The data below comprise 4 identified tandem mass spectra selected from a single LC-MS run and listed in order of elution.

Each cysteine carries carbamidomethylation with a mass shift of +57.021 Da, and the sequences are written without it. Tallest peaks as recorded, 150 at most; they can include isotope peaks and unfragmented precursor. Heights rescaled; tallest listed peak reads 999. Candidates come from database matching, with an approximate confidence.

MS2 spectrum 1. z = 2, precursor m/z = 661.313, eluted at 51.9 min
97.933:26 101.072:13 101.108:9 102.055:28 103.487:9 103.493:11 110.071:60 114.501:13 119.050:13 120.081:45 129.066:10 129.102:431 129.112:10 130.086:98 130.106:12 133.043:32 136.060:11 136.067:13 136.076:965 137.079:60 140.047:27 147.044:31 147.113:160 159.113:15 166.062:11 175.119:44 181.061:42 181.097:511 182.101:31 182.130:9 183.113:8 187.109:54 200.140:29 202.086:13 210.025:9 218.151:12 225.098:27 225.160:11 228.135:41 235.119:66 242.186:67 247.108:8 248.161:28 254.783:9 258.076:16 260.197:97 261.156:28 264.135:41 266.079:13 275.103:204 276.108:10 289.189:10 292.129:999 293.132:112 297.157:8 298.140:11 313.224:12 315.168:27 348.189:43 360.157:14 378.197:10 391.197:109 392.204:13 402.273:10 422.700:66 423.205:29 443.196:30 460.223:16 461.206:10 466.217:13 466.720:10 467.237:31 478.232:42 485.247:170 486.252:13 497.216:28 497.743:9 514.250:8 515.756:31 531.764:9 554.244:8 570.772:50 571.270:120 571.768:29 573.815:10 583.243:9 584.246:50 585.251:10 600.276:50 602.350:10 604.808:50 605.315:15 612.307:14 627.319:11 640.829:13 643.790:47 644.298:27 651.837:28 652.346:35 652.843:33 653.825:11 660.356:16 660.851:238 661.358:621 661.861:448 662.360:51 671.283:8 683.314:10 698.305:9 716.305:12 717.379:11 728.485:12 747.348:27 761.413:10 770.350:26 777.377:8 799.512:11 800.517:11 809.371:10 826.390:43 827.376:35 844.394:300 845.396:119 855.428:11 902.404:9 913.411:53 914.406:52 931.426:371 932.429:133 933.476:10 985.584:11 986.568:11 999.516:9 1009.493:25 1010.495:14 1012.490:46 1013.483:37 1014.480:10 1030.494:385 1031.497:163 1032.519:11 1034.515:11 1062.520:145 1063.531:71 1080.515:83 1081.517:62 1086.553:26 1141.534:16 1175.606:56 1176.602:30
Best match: YQVSPFDHSNK (99%)
Theoretical neutral mass: 1320.6099 Da
From protein: Multifunctional fusion protein (NEMVEDRAFT_v1g186547, A7S7A5)
Precursor neutral mass: 1320.611 Da
Assigned peaks: 147.113 [y1], 261.156 [y2], 348.189 [y3], 485.247 [y4], 600.276 [y5], 747.348 [y6], 844.394 [y7], 422.700 [y7²⁺], 931.426 [y8], 466.217 [y8²⁺], 1030.494 [y9], 515.756 [y9²⁺], 292.129 [b2], 391.197 [b3], 478.232 [b4], 129.102 [y1-H2O], 130.086 [y1-NH3], 467.237 [y4-H2O], 583.243 [y5-NH3], 826.390 [y7-H2O], 827.376 [y7-NH3], 913.411 [y8-H2O], 1012.490 [y9-H2O], 1141.534 [y10-NH3], 570.772 [y10-H2O²⁺], 571.270 [y10-NH3²⁺], 275.103 [b2-NH3], 460.223 [b4-H2O], 461.206 [b4-NH3], 264.135 [a2], 159.113 [int(VS-CO)], 187.109 [int(VS)], 200.140 [int(QV-CO)], 225.098 [int(HS)], 228.135 [int(QV)], 297.157 [int(QVS-H2O)], 315.168 [int(QVS)], 360.157 [int(PFD)], 497.216 [int(PFDH)], 584.246 [int(PFDHS)], 101.072 [immonium Q], 101.108 [immonium K], 110.071 [immonium H], 120.081 [immonium F], 136.076 [immonium Y], 130.106 [y1-H2O 13C], 137.079 [immonium Y 13C], 276.108 [b2-NH3 13C], 293.132 [b2 13C], 392.204 [b3 13C], 423.205 [y7²⁺ 13C], 466.720 [y8²⁺ 13C], 486.252 [y4 13C], 571.768 [y10-NH3²⁺ 13C], 585.251 [int(PFDHS) 13C], 845.396 [y7 13C], 932.429 [y8 13C], 1031.497 [y9 13C]

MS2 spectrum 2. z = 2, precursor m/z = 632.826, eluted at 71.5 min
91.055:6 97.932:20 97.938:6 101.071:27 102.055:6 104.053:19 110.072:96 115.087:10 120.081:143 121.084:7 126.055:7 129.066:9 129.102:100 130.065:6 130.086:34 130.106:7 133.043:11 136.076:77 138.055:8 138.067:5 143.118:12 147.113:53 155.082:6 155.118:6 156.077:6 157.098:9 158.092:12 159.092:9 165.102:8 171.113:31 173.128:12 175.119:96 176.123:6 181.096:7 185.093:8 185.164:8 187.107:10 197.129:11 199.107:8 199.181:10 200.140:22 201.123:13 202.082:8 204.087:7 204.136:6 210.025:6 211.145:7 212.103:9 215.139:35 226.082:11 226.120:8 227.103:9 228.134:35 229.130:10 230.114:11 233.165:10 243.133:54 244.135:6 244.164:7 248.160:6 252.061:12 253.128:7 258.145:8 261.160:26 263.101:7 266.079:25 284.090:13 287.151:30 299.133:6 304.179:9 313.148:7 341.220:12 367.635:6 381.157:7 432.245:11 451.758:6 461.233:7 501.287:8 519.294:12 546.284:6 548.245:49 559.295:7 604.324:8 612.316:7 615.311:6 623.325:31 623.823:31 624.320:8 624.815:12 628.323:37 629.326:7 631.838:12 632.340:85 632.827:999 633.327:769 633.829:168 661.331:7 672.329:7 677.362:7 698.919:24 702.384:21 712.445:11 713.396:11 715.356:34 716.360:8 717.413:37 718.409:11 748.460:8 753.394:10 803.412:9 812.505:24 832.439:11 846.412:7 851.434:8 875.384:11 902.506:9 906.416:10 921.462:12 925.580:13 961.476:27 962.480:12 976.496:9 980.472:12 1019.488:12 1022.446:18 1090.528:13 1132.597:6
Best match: FREDLMNIAR (99%)
Theoretical neutral mass: 1263.6394 Da
Precursor neutral mass: 1263.637 Da
Assigned peaks: 175.119 [y1], 604.324 [y5], 717.413 [y6], 832.439 [y7], 961.476 [y8], 559.295 [y9²⁺], 304.179 [b2], 548.245 [b4], 661.331 [b5], 906.416 [b7], 1019.488 [b8], 1090.528 [b9], 158.092 [y1-NH3], 229.130 [y2-NH3], 287.151 [b2-NH3], 623.823 [precursor-H2O²⁺], 632.827 [precursor²⁺], 102.055 [immonium E], 104.053 [immonium M], 120.081 [immonium F], 121.084 [immonium F 13C], 176.123 [y1 13C], 624.320 [precursor-H2O²⁺ 13C], 633.327 [precursor²⁺ 13C], 633.829 [precursor²⁺ 13C2], 962.480 [y8 13C]

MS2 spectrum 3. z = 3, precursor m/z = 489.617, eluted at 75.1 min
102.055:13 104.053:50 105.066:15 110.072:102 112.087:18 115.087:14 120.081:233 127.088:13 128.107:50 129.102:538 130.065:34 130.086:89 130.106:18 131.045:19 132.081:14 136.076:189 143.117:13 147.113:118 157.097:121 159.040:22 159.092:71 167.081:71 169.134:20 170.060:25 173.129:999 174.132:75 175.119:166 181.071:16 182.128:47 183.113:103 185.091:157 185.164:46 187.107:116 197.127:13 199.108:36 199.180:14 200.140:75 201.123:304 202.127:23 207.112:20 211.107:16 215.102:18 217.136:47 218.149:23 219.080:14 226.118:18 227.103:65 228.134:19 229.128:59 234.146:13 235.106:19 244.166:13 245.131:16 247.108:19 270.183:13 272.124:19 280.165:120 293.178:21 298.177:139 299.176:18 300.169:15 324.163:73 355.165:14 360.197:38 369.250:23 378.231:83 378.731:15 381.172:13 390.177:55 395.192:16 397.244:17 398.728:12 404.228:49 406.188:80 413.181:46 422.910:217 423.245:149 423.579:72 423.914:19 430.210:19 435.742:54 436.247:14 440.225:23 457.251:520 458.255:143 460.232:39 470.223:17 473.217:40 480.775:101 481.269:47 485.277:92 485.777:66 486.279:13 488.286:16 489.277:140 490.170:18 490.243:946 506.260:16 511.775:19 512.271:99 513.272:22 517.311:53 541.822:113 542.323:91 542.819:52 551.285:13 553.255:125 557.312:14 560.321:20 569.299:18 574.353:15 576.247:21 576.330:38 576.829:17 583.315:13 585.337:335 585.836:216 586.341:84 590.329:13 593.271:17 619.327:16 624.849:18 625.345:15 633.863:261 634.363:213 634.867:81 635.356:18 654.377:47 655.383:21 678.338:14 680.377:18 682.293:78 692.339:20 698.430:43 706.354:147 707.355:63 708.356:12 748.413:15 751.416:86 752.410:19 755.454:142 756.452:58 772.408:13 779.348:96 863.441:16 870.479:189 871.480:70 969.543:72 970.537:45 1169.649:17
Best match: SIPSLVDGLKPGQR (99%)
Theoretical neutral mass: 1465.8253 Da
From protein: DNA topoisomerase (ATP-hydrolyzing) (NEMVEDRAFT_v1g144180, A7T3B9)
Precursor neutral mass: 1465.829 Da
Assigned peaks: 175.119 [y1], 360.197 [y3], 457.251 [y4], 229.128 [y4²⁺], 585.337 [y5], 293.178 [y5²⁺], 698.430 [y6], 755.454 [y7], 378.231 [y7²⁺], 870.479 [y8], 435.742 [y8²⁺], 969.543 [y9], 485.277 [y9²⁺], 541.822 [y10²⁺], 1169.649 [y11], 633.863 [y12²⁺], 422.910 [y12³⁺], 201.123 [b2], 298.177 [b3], 440.225 [y4-NH3], 576.330 [y11-H2O²⁺], 624.849 [y12-H2O²⁺], 183.113 [b2-H2O], 280.165 [b3-H2O], 173.129 [a2], 270.183 [a3], 157.097 [int(PS-CO)], 167.081 [int(PS-H2O)], 185.091 [int(PS)], 187.107 [int(VD-CO)], 215.102 [int(VD)], 272.124 [int(VDG)], 397.244 [int(PSLV)], 512.271 [int(PSLVD)], 112.087 [immonium R-NH3], 174.132 [a2 13C], 202.127 [b2 13C], 378.731 [y7²⁺ 13C], 423.245 [y12³⁺ 13C], 423.579 [y12³⁺ 13C2], 423.914 [y12³⁺ 13C3], 436.247 [y8²⁺ 13C], 458.255 [y4 13C], 485.777 [y9²⁺ 13C], 486.279 [y9²⁺ 13C2], 513.272 [int(PSLVD) 13C], 542.323 [y10²⁺ 13C], 576.829 [y11-H2O²⁺ 13C], 586.341 [y5 13C], 625.345 [y12-H2O²⁺ 13C], 634.363 [y12²⁺ 13C], 634.867 [y12²⁺ 13C2], 756.452 [y7 13C], 871.480 [y8 13C]

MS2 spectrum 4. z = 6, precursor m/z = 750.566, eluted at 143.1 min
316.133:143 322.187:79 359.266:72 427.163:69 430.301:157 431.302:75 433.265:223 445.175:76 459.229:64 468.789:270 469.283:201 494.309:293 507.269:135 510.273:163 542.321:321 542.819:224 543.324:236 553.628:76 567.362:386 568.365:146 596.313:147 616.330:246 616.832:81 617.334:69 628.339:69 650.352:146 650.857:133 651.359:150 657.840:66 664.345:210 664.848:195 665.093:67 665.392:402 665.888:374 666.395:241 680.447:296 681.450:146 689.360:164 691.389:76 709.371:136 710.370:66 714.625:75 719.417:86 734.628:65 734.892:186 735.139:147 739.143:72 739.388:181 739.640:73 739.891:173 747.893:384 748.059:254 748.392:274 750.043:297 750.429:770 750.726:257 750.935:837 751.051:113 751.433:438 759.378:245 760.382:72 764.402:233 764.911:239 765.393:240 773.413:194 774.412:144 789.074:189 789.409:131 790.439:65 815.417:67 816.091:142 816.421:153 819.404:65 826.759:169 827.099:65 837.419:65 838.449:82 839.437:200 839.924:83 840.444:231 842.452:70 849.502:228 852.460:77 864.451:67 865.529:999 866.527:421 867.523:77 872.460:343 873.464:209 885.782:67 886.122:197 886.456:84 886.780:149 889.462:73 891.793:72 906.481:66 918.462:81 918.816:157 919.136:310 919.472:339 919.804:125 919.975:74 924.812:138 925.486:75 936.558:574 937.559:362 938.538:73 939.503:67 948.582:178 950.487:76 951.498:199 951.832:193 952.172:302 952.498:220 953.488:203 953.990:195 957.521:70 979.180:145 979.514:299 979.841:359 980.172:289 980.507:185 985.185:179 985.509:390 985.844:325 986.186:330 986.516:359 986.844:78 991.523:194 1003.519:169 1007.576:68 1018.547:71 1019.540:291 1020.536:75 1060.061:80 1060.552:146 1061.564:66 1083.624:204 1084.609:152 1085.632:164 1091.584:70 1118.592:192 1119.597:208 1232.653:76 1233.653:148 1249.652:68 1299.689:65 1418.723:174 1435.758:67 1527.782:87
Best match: QAGSIRYIFVNWKMVEVLAEEAHVVTPMSEFAGQIHAIVK (90%)
Theoretical neutral mass: 4497.3341 Da
From protein: Vitellogenin (NEMVEDRAFT_v1g205229, A7S177)
Precursor neutral mass: 4497.352 Da
Assigned peaks: 359.266 [y3], 430.301 [y4], 567.362 [y5], 680.447 [y6], 865.529 [y8], 433.265 [y8²⁺], 936.558 [y9], 468.789 [y9²⁺], 1083.624 [y10], 542.321 [y10²⁺], 1299.689 [y12], 650.352 [y12²⁺], 1527.782 [y14], 764.402 [y14²⁺], 864.451 [y16²⁺], 979.180 [y27³⁺], 1249.652 [b11], 1435.758 [b12], 1232.653 [b21²⁺], 957.521 [b25³⁺], 596.313 [b6-NH3], 759.378 [b7-NH3], 872.460 [b8-NH3], 1018.547 [b9-H2O], 1019.540 [b9-NH3], 510.273 [b9-NH3²⁺], 1118.592 [b10-NH3], 616.330 [b11-H2O²⁺], 1418.723 [b12-NH3], 709.371 [b12-H2O²⁺], 773.413 [b13-H2O²⁺], 839.437 [b14-NH3²⁺], 953.488 [b16-NH3²⁺], 316.133 [int(PMS)], 322.187 [int(IHA)], 445.175 [int(PMSE)], 459.229 [int(MVEV)], 431.302 [y4 13C], 542.819 [y10²⁺ 13C], 543.324 [y10²⁺ 13C2], 568.365 [y5 13C], 616.832 [b11-H2O²⁺ 13C], 617.334 [b11-H2O²⁺ 13C2], 650.857 [y12²⁺ 13C], 651.359 [y12²⁺ 13C2], 681.450 [y6 13C], 760.382 [b7-NH3 13C], 764.911 [y14²⁺ 13C], 866.527 [y8 13C], 867.523 [y8 13C2], 873.464 [b8-NH3 13C], 937.559 [y9 13C], 953.990 [b16-NH3²⁺ 13C], 979.514 [y27³⁺ 13C], 979.841 [y27³⁺ 13C2], 980.172 [y27³⁺ 13C3], 1020.536 [b9-NH3 13C], 1119.597 [b10-NH3 13C]

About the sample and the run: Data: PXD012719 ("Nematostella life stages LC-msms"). Sample organism: Nematostella vectensis. Protease for the digest: trypsin. MS/MS on Q Exactive, fragmentation by HCD.